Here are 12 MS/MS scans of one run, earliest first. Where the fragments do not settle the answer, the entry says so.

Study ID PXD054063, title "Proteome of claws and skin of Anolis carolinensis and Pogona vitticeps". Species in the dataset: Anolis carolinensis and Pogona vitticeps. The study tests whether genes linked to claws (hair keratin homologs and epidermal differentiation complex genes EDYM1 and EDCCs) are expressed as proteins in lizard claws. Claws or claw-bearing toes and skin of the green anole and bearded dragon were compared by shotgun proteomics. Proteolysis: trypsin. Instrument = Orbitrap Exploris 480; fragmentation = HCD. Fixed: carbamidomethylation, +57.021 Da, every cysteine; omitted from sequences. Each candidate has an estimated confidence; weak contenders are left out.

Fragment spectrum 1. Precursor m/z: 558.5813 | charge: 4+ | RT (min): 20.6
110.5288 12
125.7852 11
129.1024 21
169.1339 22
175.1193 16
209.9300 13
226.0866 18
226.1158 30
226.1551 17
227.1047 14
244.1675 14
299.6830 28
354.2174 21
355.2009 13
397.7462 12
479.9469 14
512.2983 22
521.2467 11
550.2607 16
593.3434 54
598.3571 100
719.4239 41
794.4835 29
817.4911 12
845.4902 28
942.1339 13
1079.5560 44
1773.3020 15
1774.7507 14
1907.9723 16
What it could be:
* KPQPAAPPKKPEPAPVPEKPK	90%
Calculated monoisotopic mass: 2230.2838 Da | From protein: Titin (TTN, A0ABM5EUM0) | Stretches of unproven order: K1-P2, P4-A6, P7-A14, P17-K19, P20-K21
What each peak is: 244.1675 [y2]; 598.3571 [y5]; 299.6830 [y5 2+]; 794.4835 [y7]; 397.7462 [y7 2+]; 226.1551 [b2]; 354.2174 [b3]; 593.3434 [b6]; 719.4239 [b14 2+]; 479.9469 [b14 3+]; 512.2983 [b15 3+]; 817.4911 [b16 2+]; 129.1024 [y1-H2O]; 227.1047 [int. PE]; 355.2009 [int. KPE]

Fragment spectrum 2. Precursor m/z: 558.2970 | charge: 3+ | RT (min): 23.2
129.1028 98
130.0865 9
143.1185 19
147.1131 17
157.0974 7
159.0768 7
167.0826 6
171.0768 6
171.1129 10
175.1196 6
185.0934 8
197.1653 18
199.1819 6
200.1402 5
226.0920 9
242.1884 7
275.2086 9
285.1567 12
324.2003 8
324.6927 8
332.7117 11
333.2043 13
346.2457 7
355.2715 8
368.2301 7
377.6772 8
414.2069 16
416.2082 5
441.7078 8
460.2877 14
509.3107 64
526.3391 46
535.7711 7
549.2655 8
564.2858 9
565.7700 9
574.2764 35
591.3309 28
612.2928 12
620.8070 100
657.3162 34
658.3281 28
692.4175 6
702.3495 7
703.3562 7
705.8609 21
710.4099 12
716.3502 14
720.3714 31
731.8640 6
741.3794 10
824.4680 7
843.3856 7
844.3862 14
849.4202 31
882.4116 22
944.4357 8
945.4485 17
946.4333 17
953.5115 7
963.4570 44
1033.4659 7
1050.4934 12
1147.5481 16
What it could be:
* KILGNPSNEEMNAKK	99%
Calculated monoisotopic mass: 1671.8614 Da | From protein: Calglandulin (MYL1, A0A6J0SRC1) | Stretches of unproven order: K1-I2, G4-N5
What each peak is: 147.1131 [y1]; 275.2086 [y2]; 346.2457 [y3]; 460.2877 [y4]; 591.3309 [y5]; 720.3714 [y6]; 849.4202 [y7]; 963.4570 [y8]; 1050.4934 [y9]; 1147.5481 [y10]; 574.2764 [y10 2+]; 716.3502 [y13 2+]; 242.1884 [b2]; 355.2715 [b3]; 526.3391 [b5]; 710.4099 [b7]; 824.4680 [b8]; 953.5115 [b9]; 129.1028 [y1-H2O]; 130.0865 [y1-NH3]; 703.3562 [y6-NH3]; 416.2082 [y7-H2O 2+]; 945.4485 [y8-H2O]; 946.4333 [y8-NH3]; 1033.4659 [y9-NH3]; 565.7700 [y10-NH3 2+]; 509.3107 [b5-NH3]; 692.4175 [b7-H2O]; 143.1185 [int. LG-CO]; 157.0974 [int. PS-CO]; 167.0826 [int. PS-H2O]; 171.1129 [int. LG]; 185.0934 [int. PS]; 200.1402 [int. AK]; 285.1567 [int. LGN]

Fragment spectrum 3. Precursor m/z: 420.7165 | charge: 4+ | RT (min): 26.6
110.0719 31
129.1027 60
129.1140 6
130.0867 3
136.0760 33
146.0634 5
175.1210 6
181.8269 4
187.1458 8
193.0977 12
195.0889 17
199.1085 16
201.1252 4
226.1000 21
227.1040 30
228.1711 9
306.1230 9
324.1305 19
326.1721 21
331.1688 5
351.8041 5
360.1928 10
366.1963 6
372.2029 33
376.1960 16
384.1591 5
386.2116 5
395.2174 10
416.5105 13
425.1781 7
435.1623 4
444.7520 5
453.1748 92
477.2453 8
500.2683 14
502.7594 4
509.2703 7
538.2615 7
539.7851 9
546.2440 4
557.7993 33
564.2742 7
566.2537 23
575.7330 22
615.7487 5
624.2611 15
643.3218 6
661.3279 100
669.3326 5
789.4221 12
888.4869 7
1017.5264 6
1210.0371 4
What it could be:
* HGEELPEVKPSTGSGR	99%
Calculated monoisotopic mass: 1678.8275 Da | From protein: Myomesin-2 (MYOM2, A0A6J0SPQ0) | Stretches of unproven order: H1-G2, G13-G15
What each peak is: 175.1210 [y1]; 376.1960 [y4]; 477.2453 [y5]; 564.2742 [y6]; 661.3279 [y7]; 331.1688 [y7 2+]; 789.4221 [y8]; 395.2174 [y8 2+]; 888.4869 [y9]; 444.7520 [y9 2+]; 1017.5264 [y10]; 509.2703 [y10 2+]; 557.7993 [y11 2+]; 372.2029 [y11 3+]; 195.0889 [b2]; 324.1305 [b3]; 453.1748 [b4]; 566.2537 [b5]; 643.3218 [y7-H2O]; 386.2116 [y8-H2O 2+]; 500.2683 [y10-H2O 2+]; 306.1230 [b3-H2O]; 435.1623 [b4-H2O]; 425.1781 [a4]; 538.2615 [a5]; 199.1085 [int. PE-CO]; 227.1040 [int. PE]; 228.1711 [int. VK]; 326.1721 [int. PEV]; 110.0719 [immonium H]; 129.1140 [immonium R]

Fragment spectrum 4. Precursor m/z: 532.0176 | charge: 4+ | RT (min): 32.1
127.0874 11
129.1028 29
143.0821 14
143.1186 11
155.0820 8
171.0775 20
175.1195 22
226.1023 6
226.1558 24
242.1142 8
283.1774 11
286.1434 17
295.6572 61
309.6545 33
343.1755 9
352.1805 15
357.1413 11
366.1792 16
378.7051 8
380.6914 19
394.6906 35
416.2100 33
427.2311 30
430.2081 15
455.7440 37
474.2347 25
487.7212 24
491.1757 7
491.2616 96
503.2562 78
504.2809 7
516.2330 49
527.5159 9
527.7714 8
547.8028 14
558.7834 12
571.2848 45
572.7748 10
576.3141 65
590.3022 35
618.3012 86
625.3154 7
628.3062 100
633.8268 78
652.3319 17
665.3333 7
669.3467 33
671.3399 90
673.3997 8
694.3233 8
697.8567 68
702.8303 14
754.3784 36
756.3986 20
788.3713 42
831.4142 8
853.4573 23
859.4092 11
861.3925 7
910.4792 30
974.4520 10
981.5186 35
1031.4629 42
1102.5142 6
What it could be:
* NPEKIDRMCALFTDLSSK	60%
* other	40%
What each peak is: 910.4792 [y8]; 455.7440 [y8 2+]; 981.5186 [y9]; 491.2616 [y9 2+]; 571.2848 [y10 2+]; 853.4573 [b7]; 427.2311 [b7 2+]; 572.7748 [b9 2+]; 129.1028 [y1-H2O]; 527.5159 [prec-H2O 4+]; 527.7714 [prec-H2O 4+ 13C]

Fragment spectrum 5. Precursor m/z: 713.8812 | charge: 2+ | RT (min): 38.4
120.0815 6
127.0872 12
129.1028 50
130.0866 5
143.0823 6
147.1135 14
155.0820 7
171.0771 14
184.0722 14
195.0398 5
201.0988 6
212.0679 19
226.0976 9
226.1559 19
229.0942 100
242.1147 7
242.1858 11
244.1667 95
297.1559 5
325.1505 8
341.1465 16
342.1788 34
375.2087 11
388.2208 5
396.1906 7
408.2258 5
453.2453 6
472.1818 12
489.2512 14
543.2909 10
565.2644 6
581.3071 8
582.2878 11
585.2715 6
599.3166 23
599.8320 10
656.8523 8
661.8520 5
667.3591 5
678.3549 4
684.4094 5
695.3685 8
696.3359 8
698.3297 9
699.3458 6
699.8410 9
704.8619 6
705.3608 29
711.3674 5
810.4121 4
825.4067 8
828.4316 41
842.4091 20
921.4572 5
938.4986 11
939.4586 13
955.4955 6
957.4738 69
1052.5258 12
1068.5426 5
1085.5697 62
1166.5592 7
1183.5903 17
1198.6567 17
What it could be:
* NNLKELPENMPK	90%
Calculated monoisotopic mass: 1425.7286 Da | Stretches of unproven order: L6-E8
What each peak is: 147.1135 [y1]; 244.1667 [y2]; 375.2087 [y3]; 489.2512 [y4]; 828.4316 [y7]; 957.4738 [y8]; 1085.5697 [y9]; 543.2909 [y9 2+]; 1198.6567 [y10]; 599.8320 [y10 2+]; 656.8523 [y11 2+]; 229.0942 [b2]; 342.1788 [b3]; 599.3166 [b5]; 938.4986 [b8]; 1183.5903 [b10]; 129.1028 [y1-H2O]; 130.0866 [y1-NH3]; 226.1559 [y2-H2O]; 939.4586 [y8-H2O]; 1068.5426 [y9-NH3]; 212.0679 [b2-NH3]; 325.1505 [b3-NH3]; 453.2453 [b4-NH3]; 581.3071 [b5-H2O]; 582.2878 [b5-NH3]; 1166.5592 [b10-NH3]; 201.0988 [a2]; 705.3608 [prec-NH3 2+]; 242.1858 [int. LK]; 341.1465 [int. PEN]

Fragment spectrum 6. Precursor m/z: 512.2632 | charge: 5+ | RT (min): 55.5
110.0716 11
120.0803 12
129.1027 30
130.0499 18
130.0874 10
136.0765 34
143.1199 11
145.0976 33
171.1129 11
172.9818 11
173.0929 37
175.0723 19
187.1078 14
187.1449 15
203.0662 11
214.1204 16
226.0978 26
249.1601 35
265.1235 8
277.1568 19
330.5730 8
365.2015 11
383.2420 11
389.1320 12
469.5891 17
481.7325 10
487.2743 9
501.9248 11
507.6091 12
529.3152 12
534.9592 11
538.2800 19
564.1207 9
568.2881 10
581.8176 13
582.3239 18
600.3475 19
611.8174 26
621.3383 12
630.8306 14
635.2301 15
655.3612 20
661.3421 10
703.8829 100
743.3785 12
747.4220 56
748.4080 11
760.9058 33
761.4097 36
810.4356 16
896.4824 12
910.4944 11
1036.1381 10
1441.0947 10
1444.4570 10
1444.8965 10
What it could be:
* DSGEYTITAVNPFGTKQEHVHVK	90%
Calculated monoisotopic mass: 2556.2609 Da | From protein: Titin (TTN, A0ABM5EUM0) | Stretches of unproven order: D1-S2, G3-E4, Y5-I7, T8-A9, G14-Q17, E18-V20, H21-K23
What each peak is: 383.2420 [y3]; 748.4080 [y6]; 581.8176 [y10 2+]; 655.3612 [y11 2+]; 703.8829 [y12 2+]; 469.5891 [y12 3+]; 760.9058 [y13 2+]; 507.6091 [y13 3+]; 810.4356 [y14 2+]; 896.4824 [y16 2+]; 203.0662 [b2]; 389.1320 [b4]; 129.1027 [y1-H2O]; 130.0874 [y1-NH3]; 635.2301 [b6-H2O]; 175.0723 [a2]; 110.0716 [immonium H]; 120.0803 [immonium F]; 136.0765 [immonium Y]; 582.3239 [y10 2+ 13C]; 761.4097 [y13 2+ 13C]

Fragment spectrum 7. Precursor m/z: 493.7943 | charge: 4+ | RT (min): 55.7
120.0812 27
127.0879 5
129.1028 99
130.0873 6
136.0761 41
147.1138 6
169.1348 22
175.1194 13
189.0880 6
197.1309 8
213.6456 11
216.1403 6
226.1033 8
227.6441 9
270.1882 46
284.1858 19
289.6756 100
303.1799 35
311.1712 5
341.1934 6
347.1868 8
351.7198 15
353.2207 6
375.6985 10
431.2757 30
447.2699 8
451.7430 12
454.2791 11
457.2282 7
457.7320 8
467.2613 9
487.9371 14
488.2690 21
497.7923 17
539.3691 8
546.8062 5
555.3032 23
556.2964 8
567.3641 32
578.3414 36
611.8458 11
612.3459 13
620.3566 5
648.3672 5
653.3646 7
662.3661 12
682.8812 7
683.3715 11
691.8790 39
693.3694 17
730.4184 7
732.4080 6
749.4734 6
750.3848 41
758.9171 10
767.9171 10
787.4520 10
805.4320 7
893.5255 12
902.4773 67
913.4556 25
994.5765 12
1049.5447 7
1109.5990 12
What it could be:
* IKPVGGPTLDTGSALRYVK	90%
Calculated monoisotopic mass: 1971.1153 Da | From protein: Collagen alpha-3(VI) chain isoform X2 (COL6A3, A0A6J0UD58) | Stretches of unproven order: K2-V4, G5-P7, G12-S13, A14-V18
What each peak is: 147.1138 [y1]; 749.4734 [y6]; 893.5255 [y8]; 447.2699 [y8 2+]; 994.5765 [y9]; 497.7923 [y9 2+]; 1109.5990 [y10]; 555.3032 [y10 2+]; 611.8458 [y11 2+]; 662.3661 [y12 2+]; 767.9171 [y15 2+]; 620.3566 [y18 3+]; 612.3459 [b13 2+]; 129.1028 [y1-H2O]; 130.0873 [y1-NH3]; 653.3646 [y12-H2O 2+]; 758.9171 [y15-H2O 2+]; 136.0761 [immonium Y]

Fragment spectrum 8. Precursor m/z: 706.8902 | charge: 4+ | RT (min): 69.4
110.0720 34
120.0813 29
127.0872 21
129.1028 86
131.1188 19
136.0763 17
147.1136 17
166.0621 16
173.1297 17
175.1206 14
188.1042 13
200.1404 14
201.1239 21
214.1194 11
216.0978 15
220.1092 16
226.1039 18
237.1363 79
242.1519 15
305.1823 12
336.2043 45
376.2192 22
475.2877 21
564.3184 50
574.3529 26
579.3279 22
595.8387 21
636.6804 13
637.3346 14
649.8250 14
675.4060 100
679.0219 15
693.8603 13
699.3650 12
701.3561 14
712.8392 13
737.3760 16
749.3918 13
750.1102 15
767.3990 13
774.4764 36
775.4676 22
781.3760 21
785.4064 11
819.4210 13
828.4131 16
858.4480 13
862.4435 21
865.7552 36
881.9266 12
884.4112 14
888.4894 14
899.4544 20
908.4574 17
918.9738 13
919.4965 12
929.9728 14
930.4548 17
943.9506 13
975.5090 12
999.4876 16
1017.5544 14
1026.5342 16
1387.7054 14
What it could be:
* VHVIDPPKIHLDGLGEDNTVTVVAGTK	90%
Calculated monoisotopic mass: 2823.5131 Da | From protein: Myosin-binding protein C, slow-type isoform X1 (MYBPC1, A0A6J0U5T7) | Stretches of unproven order: V1-H2, I4-D5, P6-N18, G25-T26
What each peak is: 147.1136 [y1]; 305.1823 [y3]; 376.2192 [y4]; 475.2877 [y5]; 574.3529 [y6]; 675.4060 [y7]; 774.4764 [y8]; 237.1363 [b2]; 336.2043 [b3]; 564.3184 [b5]; 975.5090 [b18 2+]; 129.1028 [y1-H2O]; 693.8603 [y14-NH3 2+]; 110.0720 [immonium H]

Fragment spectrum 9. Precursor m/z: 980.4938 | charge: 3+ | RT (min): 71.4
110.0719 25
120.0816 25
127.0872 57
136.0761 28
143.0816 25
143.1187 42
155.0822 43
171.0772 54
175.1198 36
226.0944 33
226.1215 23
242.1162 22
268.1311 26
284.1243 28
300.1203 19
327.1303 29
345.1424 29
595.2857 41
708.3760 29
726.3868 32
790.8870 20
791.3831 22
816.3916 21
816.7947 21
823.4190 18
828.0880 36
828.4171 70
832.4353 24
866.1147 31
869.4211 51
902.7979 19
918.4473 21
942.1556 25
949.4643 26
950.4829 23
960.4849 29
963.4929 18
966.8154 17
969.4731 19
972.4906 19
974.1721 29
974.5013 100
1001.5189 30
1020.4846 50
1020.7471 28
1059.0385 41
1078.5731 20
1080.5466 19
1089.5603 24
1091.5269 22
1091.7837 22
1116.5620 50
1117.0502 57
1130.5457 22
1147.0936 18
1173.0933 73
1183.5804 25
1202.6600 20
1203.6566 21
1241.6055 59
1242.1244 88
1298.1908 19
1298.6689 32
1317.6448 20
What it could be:
* DTQLHLDDALRSQEDLKEQVAMVER	90%
Calculated monoisotopic mass: 2938.4454 Da | Stretches of unproven order: T2-Q3, L4-H5, A9-D15, K17-E18, Q19-E24
What each peak is: 175.1198 [y1]; 832.4353 [y7]; 1089.5603 [y9]; 1202.6600 [y10]; 1001.5189 [y17 2+]; 1059.0385 [y18 2+]; 1116.5620 [y19 2+]; 1173.0933 [y20 2+]; 942.1556 [y24 3+]; 345.1424 [b3]; 595.2857 [b5]; 708.3760 [b6]; 869.4211 [b15 2+]; 327.1303 [b3-H2O]; 974.5013 [prec-H2O 3+]; 110.0719 [immonium H]; 1203.6566 [y10 13C]

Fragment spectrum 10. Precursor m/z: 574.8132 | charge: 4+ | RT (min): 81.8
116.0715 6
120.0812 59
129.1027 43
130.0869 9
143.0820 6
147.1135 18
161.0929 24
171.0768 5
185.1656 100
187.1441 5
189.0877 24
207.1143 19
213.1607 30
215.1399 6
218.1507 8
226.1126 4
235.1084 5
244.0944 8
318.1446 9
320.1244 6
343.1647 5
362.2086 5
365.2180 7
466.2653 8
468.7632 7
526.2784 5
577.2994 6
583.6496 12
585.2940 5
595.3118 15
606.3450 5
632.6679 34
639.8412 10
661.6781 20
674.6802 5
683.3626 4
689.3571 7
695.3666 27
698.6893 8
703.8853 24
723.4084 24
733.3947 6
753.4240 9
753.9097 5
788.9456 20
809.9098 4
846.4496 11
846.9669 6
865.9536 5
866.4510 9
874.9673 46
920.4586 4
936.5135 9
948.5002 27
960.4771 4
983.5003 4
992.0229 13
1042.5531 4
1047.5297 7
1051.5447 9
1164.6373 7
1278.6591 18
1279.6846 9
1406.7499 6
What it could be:
* VLTSFGDAVKNLDNVKETFAK	99%
Calculated monoisotopic mass: 2295.2111 Da | From protein: Hemoglobin subunit beta-2-like (LOC140701279, A0ABM5FVK9) | Stretches of unproven order: V1-L2, N14-V15
What each peak is: 147.1135 [y1]; 218.1507 [y2]; 365.2180 [y3]; 466.2653 [y4]; 595.3118 [y5]; 723.4084 [y6]; 362.2086 [y6 2+]; 936.5135 [y8]; 468.7632 [y8 2+]; 1051.5447 [y9]; 526.2784 [y9 2+]; 1164.6373 [y10]; 1278.6591 [y11]; 639.8412 [y11 2+]; 1406.7499 [y12]; 703.8853 [y12 2+]; 753.4240 [y13 2+]; 788.9456 [y14 2+]; 846.4496 [y15 2+]; 874.9673 [y16 2+]; 583.6496 [y16 3+]; 948.5002 [y17 2+]; 632.6679 [y17 3+]; 992.0229 [y18 2+]; 661.6781 [y18 3+]; 1042.5531 [y19 2+]; 695.3666 [y19 3+]; 213.1607 [b2]; 129.1027 [y1-H2O]; 130.0869 [y1-NH3]; 577.2994 [y5-H2O]; 865.9536 [y16-H2O 2+]; 866.4510 [y16-NH3 2+]; 983.5003 [y18-NH3 2+]; 185.1656 [a2]; 161.0929 [int. TS-CO]; 171.0768 [int. TS-H2O]; 187.1441 [int. LT-CO]; 189.0877 [int. TS]; 207.1143 [int. SF-CO]; 215.1399 [int. LT]; 235.1084 [int. SF]; 244.0944 [int. GDA]; 320.1244 [int. FGD]; 343.1647 [int. NLD]; 120.0812 [immonium F]

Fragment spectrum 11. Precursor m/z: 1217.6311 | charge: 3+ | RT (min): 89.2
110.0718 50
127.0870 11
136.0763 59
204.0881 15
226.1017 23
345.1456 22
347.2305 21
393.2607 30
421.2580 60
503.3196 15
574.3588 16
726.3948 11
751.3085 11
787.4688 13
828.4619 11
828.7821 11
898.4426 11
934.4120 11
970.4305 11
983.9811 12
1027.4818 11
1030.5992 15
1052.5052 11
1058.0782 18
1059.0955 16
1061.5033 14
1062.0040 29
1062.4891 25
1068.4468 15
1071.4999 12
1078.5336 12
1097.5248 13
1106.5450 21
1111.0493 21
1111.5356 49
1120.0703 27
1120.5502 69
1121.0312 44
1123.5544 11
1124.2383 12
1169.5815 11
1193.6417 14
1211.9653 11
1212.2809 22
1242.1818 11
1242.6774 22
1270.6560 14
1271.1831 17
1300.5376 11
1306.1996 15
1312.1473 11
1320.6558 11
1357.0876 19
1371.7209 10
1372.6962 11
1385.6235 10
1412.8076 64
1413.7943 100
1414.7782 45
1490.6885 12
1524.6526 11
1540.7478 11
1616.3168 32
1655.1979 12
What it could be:
* LGIHPLSCHGWIVGEHGDSSVPVWSGVNVAGVSLK	60%
* other	40%
What each peak is: 347.2305 [y3]; 503.3196 [y5]; 574.3588 [y6]; 787.4688 [y8]; 1030.5992 [y11]; 1412.8076 [y14]; 421.2580 [b4]; 1371.7209 [b12]; 1061.5033 [b20-H2O 2+]; 1111.0493 [b21-H2O 2+]; 393.2607 [a4]; 1211.9653 [prec-NH3 3+]; 110.0718 [immonium H]; 1062.0040 [b20-H2O 2+ 13C]

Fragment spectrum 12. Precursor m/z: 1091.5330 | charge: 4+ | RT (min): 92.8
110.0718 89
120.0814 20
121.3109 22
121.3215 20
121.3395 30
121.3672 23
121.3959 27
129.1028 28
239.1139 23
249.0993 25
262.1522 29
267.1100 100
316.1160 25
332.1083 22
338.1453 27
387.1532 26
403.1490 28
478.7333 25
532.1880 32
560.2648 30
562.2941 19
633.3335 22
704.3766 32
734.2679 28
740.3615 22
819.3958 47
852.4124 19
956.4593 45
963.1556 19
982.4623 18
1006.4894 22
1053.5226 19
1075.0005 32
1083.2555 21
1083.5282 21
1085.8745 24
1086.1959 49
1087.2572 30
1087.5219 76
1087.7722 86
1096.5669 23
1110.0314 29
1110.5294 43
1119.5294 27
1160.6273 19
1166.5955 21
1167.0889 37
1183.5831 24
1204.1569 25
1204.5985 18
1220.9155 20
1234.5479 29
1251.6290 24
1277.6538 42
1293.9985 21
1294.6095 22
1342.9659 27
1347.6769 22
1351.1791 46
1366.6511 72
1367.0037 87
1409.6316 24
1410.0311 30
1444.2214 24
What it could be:
* HEAFESDLAAHQDRVEQIAAIAQELNELDYHDAASVNSR	90%
Calculated monoisotopic mass: 4362.0537 Da | Stretches of unproven order: H1-E2, F4-Q17, I18-A20, I21-E24, L25-N26, E27-L28, S35-N37, S38-R39
What each peak is: 262.1522 [y2]; 562.2941 [y5]; 633.3335 [y6]; 704.3766 [y7]; 819.3958 [y8]; 956.4593 [y9]; 478.7333 [y9 2+]; 1119.5294 [y10]; 560.2648 [y10 2+]; 1234.5479 [y11]; 852.4124 [y15 2+]; 267.1100 [b2]; 338.1453 [b3]; 982.4623 [b17 2+]; 1110.0314 [b20 2+]; 740.3615 [b20 3+]; 1444.2214 [b26 2+]; 963.1556 [b26 3+]; 249.0993 [b2-H2O]; 239.1139 [a2]; 1087.2572 [prec-NH3 4+]; 332.1083 [int. ESD]; 110.0718 [immonium H]; 120.0814 [immonium F]; 1110.5294 [b20 2+ 13C]